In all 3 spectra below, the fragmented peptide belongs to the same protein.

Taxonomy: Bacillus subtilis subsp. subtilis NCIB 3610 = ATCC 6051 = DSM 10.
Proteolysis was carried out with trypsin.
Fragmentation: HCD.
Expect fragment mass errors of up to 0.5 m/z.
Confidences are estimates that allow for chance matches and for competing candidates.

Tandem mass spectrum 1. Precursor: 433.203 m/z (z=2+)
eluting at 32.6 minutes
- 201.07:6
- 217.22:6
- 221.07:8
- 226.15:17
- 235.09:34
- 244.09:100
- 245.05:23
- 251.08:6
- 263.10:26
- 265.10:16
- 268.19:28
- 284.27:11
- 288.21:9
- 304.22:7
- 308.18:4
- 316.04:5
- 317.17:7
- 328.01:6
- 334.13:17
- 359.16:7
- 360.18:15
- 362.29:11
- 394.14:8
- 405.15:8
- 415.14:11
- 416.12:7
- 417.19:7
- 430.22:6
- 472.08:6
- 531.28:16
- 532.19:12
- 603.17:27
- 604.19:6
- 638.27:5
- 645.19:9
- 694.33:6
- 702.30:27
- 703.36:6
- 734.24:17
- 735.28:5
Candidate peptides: {"MMMIDPK": 0.99}
Ions assigned:
- 201.07:6 n/a
- 217.22:6 n/a
- 221.07:8 n/a
- 226.15:17 y2-H2O
- 235.09:34 a2
- 244.09:100 y2
- 245.05:23 n/a
- 251.08:6 n/a
- 263.10:26 b2
- 265.10:16 n/a
- 268.19:28 n/a
- 284.27:11 n/a
- 288.21:9 n/a
- 304.22:7 n/a
- 308.18:4 n/a
- 316.04:5 n/a
- 317.17:7 n/a
- 328.01:6 n/a
- 334.13:17 n/a
- 359.16:7 y3
- 360.18:15 n/a
- 362.29:11 n/a
- 394.14:8 b3
- 405.15:8 n/a
- 415.14:11 n/a
- 416.12:7 n/a
- 417.19:7 n/a
- 430.22:6 n/a
- 472.08:6 n/a
- 531.28:16 n/a
- 532.19:12 n/a
- 603.17:27 y5
- 604.19:6 n/a
- 638.27:5 n/a
- 645.19:9 n/a
- 694.33:6 n/a
- 702.30:27 n/a
- 703.36:6 n/a
- 734.24:17 y6
- 735.28:5 y6 isotope

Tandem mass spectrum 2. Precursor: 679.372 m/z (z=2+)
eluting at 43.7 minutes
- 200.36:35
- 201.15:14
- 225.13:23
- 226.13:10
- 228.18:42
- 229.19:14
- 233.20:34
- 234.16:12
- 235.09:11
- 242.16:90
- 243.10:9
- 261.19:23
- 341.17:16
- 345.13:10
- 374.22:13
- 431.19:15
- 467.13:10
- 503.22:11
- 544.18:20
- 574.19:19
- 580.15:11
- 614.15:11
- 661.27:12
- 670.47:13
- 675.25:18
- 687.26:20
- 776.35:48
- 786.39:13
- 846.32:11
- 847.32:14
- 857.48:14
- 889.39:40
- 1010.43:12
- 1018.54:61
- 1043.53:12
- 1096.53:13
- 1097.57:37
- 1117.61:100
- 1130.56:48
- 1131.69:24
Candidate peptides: {"NISGEAVLAELNK": 0.99}
Ions assigned:
- 200.36:35 a2
- 201.15:14 n/a
- 225.13:23 n/a
- 226.13:10 n/a
- 228.18:42 b2
- 229.19:14 n/a
- 233.20:34 n/a
- 234.16:12 n/a
- 235.09:11 n/a
- 242.16:90 n/a
- 243.10:9 n/a
- 261.19:23 y2
- 341.17:16 n/a
- 345.13:10 n/a
- 374.22:13 y3
- 431.19:15 n/a
- 467.13:10 n/a
- 503.22:11 y4
- 544.18:20 n/a
- 574.19:19 y5
- 580.15:11 n/a
- 614.15:11 n/a
- 661.27:12 n/a
- 670.47:13 parent-H2O++
- 675.25:18 n/a
- 687.26:20 y6
- 776.35:48 n/a
- 786.39:13 y7
- 846.32:11 n/a
- 847.32:14 n/a
- 857.48:14 y8
- 889.39:40 n/a
- 1010.43:12 n/a
- 1018.54:61 n/a
- 1043.53:12 y10
- 1096.53:13 n/a
- 1097.57:37 b11
- 1117.61:100 n/a
- 1130.56:48 y11
- 1131.69:24 y11 isotope

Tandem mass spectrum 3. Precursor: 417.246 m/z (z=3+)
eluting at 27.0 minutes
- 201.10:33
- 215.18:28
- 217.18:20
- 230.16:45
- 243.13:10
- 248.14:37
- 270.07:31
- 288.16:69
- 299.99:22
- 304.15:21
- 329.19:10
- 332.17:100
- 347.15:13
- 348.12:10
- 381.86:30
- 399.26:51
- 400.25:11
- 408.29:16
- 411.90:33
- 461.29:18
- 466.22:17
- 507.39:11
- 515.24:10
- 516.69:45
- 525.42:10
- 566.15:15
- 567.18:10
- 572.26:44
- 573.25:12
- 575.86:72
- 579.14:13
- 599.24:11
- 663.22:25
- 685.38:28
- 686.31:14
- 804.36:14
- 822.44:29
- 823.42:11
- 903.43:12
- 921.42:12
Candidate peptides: {"VTQVHLGPAVTK": 0.99}
Ions assigned:
- 201.10:33 b2
- 215.18:28 n/a
- 217.18:20 n/a
- 230.16:45 y2-H2O
- 243.13:10 n/a
- 248.14:37 y2
- 270.07:31 n/a
- 288.16:69 n/a
- 299.99:22 n/a
- 304.15:21 n/a
- 329.19:10 b3
- 332.17:100 n/a
- 347.15:13 y3
- 348.12:10 n/a
- 381.86:30 n/a
- 399.26:51 n/a
- 400.25:11 n/a
- 408.29:16 n/a
- 411.90:33 y8++
- 461.29:18 y9++
- 466.22:17 n/a
- 507.39:11 n/a
- 515.24:10 y5
- 516.69:45 n/a
- 525.42:10 y10++
- 566.15:15 n/a
- 567.18:10 n/a
- 572.26:44 y6
- 573.25:12 y6 isotope
- 575.86:72 y11++
- 579.14:13 n/a
- 599.24:11 n/a
- 663.22:25 n/a
- 685.38:28 y7
- 686.31:14 y7 isotope
- 804.36:14 n/a
- 822.44:29 y8
- 823.42:11 y8 isotope
- 903.43:12 b9
- 921.42:12 y9

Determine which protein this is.
DNA translocase SpoIIIE (spoIIIE, P21458).

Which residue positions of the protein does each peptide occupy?
VTQVHLGPAVTK (357-368), NISGEAVLAELNK (447-459), MMMIDPK (495-501).

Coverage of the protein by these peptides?
Coverage: 32 of 787 residues, 4%.